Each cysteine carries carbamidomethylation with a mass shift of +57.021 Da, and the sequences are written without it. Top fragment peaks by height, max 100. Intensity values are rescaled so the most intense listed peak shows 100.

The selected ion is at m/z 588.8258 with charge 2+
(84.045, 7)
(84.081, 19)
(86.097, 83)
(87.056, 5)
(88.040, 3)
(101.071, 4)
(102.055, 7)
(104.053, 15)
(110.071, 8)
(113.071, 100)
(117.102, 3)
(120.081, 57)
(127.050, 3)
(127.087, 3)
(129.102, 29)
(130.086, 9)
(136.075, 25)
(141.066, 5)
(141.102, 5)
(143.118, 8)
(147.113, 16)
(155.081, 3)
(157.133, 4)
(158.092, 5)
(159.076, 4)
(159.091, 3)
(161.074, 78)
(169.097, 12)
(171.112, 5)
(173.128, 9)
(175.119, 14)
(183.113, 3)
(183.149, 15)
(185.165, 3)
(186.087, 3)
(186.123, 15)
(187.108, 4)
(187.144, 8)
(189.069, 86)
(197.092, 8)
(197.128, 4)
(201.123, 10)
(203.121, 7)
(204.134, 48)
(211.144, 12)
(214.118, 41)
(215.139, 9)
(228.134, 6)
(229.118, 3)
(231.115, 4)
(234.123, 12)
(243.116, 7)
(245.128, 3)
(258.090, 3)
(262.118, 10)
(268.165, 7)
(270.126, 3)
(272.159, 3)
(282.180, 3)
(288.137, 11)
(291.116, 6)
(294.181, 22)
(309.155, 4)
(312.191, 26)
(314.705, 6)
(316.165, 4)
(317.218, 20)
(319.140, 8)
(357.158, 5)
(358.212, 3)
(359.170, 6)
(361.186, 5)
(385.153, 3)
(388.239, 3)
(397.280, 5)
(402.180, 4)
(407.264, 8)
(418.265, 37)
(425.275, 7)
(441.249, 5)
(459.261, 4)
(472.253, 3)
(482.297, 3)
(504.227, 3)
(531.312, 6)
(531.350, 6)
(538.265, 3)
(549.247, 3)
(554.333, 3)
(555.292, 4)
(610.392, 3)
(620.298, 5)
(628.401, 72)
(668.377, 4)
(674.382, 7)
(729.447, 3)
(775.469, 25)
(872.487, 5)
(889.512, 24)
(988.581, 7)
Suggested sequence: GMVNFPITIGK [99%]
Modified residues: none
Calculated monoisotopic mass: 1175.6373 Da
Bond coverage: 9 of 10
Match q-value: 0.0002
Taxon: Acetivibrio thermocellus
Order taken from the database: G1-M2
Fragment annotation:
m/z 147.113: y1
m/z 204.134: y2
m/z 317.218: y3
m/z 418.265: y4
m/z 531.350: y5
m/z 628.401: y6
m/z 314.705: y6²⁺
m/z 775.469: y7
m/z 388.239: y7²⁺
m/z 889.512: y8
m/z 988.581: y9
m/z 189.069: b2
m/z 288.137: b3
m/z 402.180: b4
m/z 549.247: b5
m/z 129.102: y1-H2O
m/z 130.086: y1-NH3
m/z 186.123: y2-H2O
m/z 187.108: y2-NH3
m/z 610.392: y6-H2O
m/z 872.487: y8-NH3
m/z 270.126: b3-H2O
m/z 385.153: b4-NH3
m/z 161.074: a2
m/z 143.118: int IG-CO
m/z 171.112: int IG
m/z 183.149: int PI-CO
m/z 187.144: int IT-CO
m/z 197.128: int IT-H2O
m/z 203.121: int MV-CO
m/z 211.144: int PI
m/z 214.118: int VN
m/z 215.139: int IT
m/z 231.115: int MV
m/z 234.123: int NF-CO
m/z 245.128: int FP
m/z 262.118: int NF
m/z 272.159: int TIG
m/z 294.181: int PIT-H2O
m/z 312.191: int PIT
m/z 358.212: int FPI
m/z 359.170: int NFP
m/z 361.186: int VNF
m/z 425.275: int PITI
m/z 459.261: int FPIT
m/z 472.253: int NFPI
m/z 482.297: int PITIG
m/z 84.081: Imm-K-NH3
m/z 86.097: Imm-L/I
m/z 87.056: Imm-N
m/z 104.053: Imm-M
m/z 120.081: Imm-F

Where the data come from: Recorded for this sample: organism: SEM1b microbial consortium (Ruminiclostridium thermocellum, Coprothermobacter proteolyticus, Methanothermobacter thermautotrophicus and others); material: cells from culture; medium: spruce cellulose medium; time: 18 h. Proteolysis: trypsin. Instrument and fragmentation method: Q Exactive, HCD.